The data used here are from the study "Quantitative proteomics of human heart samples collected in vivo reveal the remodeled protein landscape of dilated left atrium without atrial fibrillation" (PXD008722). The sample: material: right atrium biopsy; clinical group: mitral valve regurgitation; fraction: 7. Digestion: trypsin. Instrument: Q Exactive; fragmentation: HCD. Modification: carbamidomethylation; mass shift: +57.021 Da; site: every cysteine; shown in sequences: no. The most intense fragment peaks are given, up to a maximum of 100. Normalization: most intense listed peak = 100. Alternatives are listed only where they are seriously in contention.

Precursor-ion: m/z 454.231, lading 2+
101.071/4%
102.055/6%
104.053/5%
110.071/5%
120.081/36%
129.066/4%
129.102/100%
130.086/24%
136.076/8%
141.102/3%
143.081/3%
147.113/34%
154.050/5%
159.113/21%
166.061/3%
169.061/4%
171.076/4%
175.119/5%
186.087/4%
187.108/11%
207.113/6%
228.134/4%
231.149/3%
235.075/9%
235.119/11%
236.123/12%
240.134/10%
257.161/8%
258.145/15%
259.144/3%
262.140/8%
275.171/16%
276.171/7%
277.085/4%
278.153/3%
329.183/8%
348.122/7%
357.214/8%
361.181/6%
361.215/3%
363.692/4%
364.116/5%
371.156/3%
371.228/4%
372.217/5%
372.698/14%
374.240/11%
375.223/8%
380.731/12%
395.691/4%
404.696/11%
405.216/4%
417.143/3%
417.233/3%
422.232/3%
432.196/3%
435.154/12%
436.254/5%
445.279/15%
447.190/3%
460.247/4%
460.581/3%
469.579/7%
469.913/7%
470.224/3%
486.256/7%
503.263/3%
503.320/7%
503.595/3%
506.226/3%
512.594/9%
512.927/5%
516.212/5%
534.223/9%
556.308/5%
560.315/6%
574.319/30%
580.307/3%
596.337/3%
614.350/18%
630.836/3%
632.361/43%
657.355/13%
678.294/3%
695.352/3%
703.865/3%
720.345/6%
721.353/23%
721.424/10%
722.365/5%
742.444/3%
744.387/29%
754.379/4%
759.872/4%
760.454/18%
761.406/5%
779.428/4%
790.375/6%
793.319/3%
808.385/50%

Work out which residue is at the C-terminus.
Residue: lysine (K).

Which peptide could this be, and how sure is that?
VSM[Oxidation]EAVQK
Match probability: 99%
Competing matches: nothing close

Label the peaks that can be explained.
101.07	immonium Q
102.06	immonium E
104.05	immonium M
129.10	y1-H2O
130.09	y1-NH3
147.11	y1
159.11	a2
187.11	b2
257.16	y2-H2O
258.15	y2-NH3
275.17	y2
329.18	y6-CH4SO(2+)
348.12	int. M[Oxidation]EA
357.21	y3-NH3
361.18	y6(2+)
364.12	int. SM[Oxidation]E
372.70	y7-CH4SO(2+)
374.24	y3
395.69	y7-H2O(2+)
404.70	y7(2+)
422.23	precursor-CH4SO(2+)
435.15	int. SM[Oxidation]EA
445.28	y4
447.19	int. M[Oxidation]EAV
470.22	b5-CH4SO
506.23	a5
516.21	b5-H2O
534.22	b5
556.31	y5-H2O
574.32	y5
657.36	y6-CH4SO
721.35	y6
744.39	y7-CH4SO
790.38	y7-H2O
808.39	y7

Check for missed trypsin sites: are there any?
No.

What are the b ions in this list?
b2 and b5.

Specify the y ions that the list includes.
y1, y2, y3, y4, y5, y6 and y7.

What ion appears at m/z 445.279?
The signal at m/z 445.279 corresponds to y4, namely the last 4 residues (AVQK), charge 1+.